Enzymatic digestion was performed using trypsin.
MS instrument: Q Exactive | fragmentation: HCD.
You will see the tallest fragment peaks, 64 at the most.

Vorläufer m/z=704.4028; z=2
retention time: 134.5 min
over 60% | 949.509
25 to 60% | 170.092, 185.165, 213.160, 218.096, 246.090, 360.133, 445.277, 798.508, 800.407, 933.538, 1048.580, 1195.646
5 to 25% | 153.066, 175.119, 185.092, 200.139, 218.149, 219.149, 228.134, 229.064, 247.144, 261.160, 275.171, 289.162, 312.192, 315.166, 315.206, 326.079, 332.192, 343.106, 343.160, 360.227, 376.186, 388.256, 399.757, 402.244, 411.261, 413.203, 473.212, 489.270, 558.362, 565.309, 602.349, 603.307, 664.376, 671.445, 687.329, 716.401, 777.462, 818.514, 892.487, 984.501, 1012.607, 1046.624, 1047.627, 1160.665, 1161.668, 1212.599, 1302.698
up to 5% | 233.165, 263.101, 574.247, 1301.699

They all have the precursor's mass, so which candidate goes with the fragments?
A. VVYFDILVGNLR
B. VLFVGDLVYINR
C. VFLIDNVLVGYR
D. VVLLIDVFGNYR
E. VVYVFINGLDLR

The peptide is VLFVGDLVYINR (B).

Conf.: 0.99
Fragment matches: 175.119 (y(1)) | 185.165 (a(2)) | 213.160 (b(2)) | 289.162 (y(2)) | 360.227 (b(3)) | 402.244 (y(3)) | 565.309 (y(4)) | 664.376 (y(5)) | 777.462 (y(6)) | 892.487 (y(7)) | 949.509 (y(8)) | 1048.580 (y(9)) | 1195.646 (y(10))
Probable co-eluting peptide: KDNTDLLPSIDVPTLVIAGK, 3+, precursor 703.73. Ions: 275.171 (y(3)) | 388.256 (y(4)) | 574.247 (b(5)) | 687.329 (b(6)) | 798.508 (y(8)) | 984.501 (b(9)) | 1012.607 (y(10))